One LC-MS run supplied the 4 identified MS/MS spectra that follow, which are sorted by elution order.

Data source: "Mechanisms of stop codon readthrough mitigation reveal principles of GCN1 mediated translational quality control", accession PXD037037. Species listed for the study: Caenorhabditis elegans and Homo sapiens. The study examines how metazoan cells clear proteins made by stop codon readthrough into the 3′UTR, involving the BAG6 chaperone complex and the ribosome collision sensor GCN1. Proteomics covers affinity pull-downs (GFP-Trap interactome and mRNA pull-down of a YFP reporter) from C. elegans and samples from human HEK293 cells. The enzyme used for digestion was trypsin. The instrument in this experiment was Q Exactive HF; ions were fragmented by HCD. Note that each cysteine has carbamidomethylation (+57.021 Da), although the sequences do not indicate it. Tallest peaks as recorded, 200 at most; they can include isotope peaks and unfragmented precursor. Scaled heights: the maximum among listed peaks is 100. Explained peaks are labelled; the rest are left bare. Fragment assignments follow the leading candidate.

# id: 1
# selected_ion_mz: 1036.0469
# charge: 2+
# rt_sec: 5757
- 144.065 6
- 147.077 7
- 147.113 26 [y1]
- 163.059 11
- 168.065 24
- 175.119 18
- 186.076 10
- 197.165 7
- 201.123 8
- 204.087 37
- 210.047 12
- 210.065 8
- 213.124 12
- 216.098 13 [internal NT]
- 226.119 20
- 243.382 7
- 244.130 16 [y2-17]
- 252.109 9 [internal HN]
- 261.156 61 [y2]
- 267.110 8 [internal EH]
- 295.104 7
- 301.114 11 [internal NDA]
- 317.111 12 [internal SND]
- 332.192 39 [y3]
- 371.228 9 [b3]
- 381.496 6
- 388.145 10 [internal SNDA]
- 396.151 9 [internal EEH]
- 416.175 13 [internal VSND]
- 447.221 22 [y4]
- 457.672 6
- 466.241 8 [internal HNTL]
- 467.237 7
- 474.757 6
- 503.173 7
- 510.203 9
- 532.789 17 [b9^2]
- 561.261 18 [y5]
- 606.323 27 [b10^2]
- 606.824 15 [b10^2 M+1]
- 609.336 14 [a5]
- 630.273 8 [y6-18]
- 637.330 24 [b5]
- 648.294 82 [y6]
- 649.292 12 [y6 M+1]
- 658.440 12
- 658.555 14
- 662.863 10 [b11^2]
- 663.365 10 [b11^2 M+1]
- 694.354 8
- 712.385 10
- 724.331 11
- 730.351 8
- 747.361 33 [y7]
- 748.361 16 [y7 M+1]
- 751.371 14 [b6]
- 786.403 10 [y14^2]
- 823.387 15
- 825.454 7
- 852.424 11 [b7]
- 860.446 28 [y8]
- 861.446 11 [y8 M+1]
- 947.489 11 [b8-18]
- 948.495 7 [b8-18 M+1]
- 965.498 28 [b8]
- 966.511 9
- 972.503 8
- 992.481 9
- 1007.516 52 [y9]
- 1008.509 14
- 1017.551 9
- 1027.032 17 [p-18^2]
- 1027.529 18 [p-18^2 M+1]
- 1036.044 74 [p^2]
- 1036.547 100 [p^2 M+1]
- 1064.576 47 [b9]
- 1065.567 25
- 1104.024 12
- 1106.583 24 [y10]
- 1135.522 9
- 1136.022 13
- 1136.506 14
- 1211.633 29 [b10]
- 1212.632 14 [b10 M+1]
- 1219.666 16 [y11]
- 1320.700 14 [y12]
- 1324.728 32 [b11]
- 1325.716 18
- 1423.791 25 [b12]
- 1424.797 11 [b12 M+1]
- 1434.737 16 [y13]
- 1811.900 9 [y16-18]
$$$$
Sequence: KIEEHNTLVFIVSNDANK
ID confidence: confident, 99%
Molecular formula: C91H147N25O30
Bond coverage: 15 of 17
Species: Caenorhabditis elegans
Neutral mass: 2070.079 Da
Order not shown by the fragments: K1-E3

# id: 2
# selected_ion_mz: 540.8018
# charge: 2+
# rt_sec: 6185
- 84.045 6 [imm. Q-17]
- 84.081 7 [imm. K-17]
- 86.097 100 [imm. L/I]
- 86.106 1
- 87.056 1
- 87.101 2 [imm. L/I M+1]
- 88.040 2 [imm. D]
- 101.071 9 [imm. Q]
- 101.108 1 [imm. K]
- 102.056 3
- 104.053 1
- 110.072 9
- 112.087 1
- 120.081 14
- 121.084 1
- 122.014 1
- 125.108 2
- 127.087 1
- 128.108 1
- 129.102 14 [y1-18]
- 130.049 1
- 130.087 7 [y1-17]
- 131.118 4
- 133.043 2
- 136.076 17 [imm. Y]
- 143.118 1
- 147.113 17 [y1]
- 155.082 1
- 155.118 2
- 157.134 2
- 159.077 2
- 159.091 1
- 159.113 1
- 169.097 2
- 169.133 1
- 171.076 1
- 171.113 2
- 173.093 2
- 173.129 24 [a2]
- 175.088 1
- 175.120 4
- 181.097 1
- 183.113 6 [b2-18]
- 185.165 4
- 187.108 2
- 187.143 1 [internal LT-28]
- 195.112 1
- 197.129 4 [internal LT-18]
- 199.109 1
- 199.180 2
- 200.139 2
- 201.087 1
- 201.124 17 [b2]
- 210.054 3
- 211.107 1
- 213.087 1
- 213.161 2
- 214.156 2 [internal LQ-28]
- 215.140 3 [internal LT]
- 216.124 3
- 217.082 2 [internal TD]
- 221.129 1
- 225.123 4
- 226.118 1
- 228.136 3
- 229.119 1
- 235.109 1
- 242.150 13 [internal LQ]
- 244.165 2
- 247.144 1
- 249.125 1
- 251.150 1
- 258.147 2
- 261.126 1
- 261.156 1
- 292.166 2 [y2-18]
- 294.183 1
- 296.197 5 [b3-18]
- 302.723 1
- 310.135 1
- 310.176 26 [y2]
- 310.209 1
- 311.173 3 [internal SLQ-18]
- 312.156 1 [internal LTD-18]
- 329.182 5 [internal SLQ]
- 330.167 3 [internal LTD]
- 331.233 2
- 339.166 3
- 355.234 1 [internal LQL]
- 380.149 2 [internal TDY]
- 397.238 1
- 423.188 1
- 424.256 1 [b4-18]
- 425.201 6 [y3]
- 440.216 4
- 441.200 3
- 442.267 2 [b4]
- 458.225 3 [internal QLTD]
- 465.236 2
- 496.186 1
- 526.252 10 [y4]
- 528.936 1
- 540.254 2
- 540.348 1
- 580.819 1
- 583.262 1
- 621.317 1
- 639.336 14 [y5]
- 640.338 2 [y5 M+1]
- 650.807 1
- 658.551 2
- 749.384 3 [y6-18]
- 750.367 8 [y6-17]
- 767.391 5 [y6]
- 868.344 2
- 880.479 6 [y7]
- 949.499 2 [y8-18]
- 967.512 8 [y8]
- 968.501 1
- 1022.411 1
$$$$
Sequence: LSLQLTDYK
ID confidence: confident, 99%
Molecular formula: C49H81N11O16
Bond coverage: 8 of 8
Neutral mass: 1079.589 Da
Order not shown by the fragments: none

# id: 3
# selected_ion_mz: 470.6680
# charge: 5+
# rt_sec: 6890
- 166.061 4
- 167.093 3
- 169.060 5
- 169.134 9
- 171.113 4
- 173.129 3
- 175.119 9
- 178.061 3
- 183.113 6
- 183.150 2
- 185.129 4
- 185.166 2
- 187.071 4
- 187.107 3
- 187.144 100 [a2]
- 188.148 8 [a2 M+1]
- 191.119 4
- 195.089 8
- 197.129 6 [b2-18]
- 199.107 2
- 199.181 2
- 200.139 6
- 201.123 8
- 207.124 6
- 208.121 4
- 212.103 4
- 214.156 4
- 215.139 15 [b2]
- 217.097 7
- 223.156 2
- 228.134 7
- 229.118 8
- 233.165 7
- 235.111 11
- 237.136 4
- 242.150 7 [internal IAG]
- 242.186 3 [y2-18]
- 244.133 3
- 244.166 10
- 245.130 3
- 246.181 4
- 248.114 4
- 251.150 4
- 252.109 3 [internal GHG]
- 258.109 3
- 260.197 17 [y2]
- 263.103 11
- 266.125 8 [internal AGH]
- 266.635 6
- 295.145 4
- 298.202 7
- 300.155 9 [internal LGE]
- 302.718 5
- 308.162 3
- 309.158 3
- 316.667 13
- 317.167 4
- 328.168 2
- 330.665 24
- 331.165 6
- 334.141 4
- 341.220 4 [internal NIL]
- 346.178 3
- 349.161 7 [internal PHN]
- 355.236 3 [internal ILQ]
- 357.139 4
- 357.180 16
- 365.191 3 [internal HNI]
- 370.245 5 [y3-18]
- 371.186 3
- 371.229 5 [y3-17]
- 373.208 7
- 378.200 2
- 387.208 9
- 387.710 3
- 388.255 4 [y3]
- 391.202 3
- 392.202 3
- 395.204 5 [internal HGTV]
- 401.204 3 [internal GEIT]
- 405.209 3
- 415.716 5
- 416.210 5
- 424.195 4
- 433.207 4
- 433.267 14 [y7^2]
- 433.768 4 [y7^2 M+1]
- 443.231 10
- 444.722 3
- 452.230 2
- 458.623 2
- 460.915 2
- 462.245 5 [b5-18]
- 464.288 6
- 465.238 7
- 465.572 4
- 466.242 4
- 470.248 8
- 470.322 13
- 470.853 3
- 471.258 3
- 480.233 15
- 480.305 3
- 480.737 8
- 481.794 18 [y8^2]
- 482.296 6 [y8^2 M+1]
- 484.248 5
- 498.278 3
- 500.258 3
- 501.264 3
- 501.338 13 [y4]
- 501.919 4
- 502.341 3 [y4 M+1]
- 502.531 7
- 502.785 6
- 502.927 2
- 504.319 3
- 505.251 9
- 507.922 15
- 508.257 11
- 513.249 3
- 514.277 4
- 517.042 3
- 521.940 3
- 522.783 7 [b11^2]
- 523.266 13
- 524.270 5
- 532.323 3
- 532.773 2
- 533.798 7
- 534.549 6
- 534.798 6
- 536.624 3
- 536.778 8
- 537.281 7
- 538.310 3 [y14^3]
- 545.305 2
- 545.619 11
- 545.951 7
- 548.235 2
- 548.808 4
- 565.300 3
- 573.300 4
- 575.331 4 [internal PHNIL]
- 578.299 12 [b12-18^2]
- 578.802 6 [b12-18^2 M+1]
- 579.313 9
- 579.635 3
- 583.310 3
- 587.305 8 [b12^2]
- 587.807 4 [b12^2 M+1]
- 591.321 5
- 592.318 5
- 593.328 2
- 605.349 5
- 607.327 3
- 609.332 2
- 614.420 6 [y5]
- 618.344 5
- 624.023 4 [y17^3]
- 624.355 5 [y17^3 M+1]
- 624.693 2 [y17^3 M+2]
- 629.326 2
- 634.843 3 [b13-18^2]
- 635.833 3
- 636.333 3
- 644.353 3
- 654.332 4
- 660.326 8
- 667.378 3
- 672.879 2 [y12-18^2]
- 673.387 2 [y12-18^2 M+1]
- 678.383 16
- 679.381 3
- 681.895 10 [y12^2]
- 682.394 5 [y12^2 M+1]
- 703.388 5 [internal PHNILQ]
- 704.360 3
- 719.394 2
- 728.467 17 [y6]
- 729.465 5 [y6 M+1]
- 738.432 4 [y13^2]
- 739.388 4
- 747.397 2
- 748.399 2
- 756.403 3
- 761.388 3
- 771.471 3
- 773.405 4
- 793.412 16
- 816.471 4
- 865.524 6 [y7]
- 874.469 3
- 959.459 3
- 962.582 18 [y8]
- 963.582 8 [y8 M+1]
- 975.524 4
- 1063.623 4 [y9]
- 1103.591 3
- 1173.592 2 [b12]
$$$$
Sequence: TIAGHGTVHLGEITPHNILQLK
ID confidence: confident, 99%
Molecular formula: C105H173N31O30
Bond coverage: 15 of 21
Species: Caenorhabditis elegans
Neutral mass: 2348.304 Da
Order not shown by the fragments: T1-I2, A3-H5, G6-V8, L21-K22

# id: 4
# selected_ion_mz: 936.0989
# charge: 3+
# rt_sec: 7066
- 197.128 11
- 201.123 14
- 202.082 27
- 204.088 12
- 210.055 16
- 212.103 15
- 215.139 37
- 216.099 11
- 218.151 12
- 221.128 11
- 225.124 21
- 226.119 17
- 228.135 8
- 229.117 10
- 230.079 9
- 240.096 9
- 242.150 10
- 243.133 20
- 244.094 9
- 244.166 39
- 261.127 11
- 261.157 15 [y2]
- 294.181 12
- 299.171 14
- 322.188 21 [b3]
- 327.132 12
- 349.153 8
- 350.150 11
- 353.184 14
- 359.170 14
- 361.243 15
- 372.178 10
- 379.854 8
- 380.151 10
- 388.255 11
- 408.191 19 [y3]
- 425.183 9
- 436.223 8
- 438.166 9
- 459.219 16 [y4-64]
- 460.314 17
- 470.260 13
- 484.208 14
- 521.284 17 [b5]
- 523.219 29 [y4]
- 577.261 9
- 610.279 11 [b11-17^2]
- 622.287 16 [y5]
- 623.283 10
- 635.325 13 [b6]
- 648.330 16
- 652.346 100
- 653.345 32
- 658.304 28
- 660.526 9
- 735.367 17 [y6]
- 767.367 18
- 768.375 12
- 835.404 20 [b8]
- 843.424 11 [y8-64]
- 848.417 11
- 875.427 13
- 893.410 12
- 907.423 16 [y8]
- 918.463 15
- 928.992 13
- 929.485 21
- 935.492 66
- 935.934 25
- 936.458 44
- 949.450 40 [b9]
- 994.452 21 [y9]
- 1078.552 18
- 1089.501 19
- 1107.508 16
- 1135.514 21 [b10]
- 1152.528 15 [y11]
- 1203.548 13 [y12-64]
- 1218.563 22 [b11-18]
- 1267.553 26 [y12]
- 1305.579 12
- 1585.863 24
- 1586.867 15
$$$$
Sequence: AIHAQNAENWTFGVDGTSGDLVDM(ox)NK
ID confidence: confident, 99%
Molecular formula: C119H180N34O43S
Bond coverage: 15 of 25
Species: Caenorhabditis elegans
Neutral mass: 2805.275 Da
Order not shown by the fragments: A1-H3, A4-Q5, A7-E8, T11-V14, G16-T17, G19-D20, N25-K26